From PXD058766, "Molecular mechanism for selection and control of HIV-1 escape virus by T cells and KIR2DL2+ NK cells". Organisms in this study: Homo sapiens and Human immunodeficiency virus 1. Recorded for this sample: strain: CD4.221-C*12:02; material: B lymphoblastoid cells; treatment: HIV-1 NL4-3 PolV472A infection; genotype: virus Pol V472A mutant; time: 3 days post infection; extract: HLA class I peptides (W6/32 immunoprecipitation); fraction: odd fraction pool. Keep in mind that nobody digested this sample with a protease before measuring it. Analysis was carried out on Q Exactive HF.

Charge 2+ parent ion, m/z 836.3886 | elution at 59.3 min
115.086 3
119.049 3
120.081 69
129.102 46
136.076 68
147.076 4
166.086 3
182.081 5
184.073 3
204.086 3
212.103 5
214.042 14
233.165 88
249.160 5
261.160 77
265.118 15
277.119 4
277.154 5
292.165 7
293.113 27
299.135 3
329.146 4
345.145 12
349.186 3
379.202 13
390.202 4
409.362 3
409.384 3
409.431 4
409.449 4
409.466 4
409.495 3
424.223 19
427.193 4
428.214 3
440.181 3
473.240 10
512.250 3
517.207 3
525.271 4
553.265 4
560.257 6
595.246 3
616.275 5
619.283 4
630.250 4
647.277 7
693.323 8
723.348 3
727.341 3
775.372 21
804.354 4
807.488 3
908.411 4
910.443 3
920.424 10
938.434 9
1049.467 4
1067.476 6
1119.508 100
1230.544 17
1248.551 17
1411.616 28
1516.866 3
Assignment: FLYEPNSQGYKYY, probability 99%
Mods: none
Chemical formula: C81H106N16O23
Mass error: +0.6 ppm
Bond coverage: 8 of 12
Measured neutral mass: 1670.763 Da
Residues the ladder does not order: F1-L2, P5-N6, S7-Q8, G9-Y10
Fragment ions:
mz,ion
120.081,F immonium
136.076,Y immonium
182.081,y1
212.103,int PN
233.165,a2
249.160,int LY-CO
261.160,b2
265.118,int YE-CO
277.154,int LY
292.165,int YK
293.113,int YE
299.135,int PNS
345.145,y2
349.186,int GYK
424.223,b3
427.193,int PNSQ
473.240,y3
512.250,int GYKY
525.271,a4
553.265,b4
560.257,y9++
647.277,int PNSQGY
693.323,y5
804.354,y6-NH3
908.411,y7
1119.508,y9
1230.544,y10-H2O
1248.551,y10
1411.616,y11